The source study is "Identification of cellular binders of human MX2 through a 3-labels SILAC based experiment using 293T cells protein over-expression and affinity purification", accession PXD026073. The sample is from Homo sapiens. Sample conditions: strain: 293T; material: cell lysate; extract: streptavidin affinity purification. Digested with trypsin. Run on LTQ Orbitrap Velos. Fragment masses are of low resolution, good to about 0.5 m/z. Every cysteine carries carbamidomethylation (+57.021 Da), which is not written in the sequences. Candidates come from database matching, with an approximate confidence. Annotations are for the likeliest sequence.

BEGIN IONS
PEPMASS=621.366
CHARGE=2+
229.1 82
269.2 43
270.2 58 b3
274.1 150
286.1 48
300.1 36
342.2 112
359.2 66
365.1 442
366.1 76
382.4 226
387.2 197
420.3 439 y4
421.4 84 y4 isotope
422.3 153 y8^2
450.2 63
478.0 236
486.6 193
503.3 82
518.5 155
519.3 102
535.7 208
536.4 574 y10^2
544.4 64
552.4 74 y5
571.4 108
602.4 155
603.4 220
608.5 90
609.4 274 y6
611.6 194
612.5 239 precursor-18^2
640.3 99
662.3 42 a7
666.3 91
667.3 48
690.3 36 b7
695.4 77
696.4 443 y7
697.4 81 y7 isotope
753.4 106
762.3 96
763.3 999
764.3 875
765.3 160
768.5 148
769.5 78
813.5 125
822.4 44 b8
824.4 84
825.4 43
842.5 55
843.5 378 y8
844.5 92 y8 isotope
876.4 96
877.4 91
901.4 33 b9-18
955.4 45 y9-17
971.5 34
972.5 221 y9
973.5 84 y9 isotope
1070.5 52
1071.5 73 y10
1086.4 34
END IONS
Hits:
- GIVEFSGK[Label:2H(4)]PAAR[Label:13C(6)] (prob. 0.99)
PTMs: a SILAC label on K8 and a heavy SILAC label on R12; Calculated mass: 1240.7173 Da; Matched intensity: 34%; Backbone bonds with an ion: 7 of 11; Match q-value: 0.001; Protein: Non-POU domain-containing octamer-binding protein (NONO, Q15233); Protein positions: 191-202; Taxon: Homo sapiens; Precursor neutral mass: 1240.717 Da; Order not shown by the fragments: G1-I2, P9-R12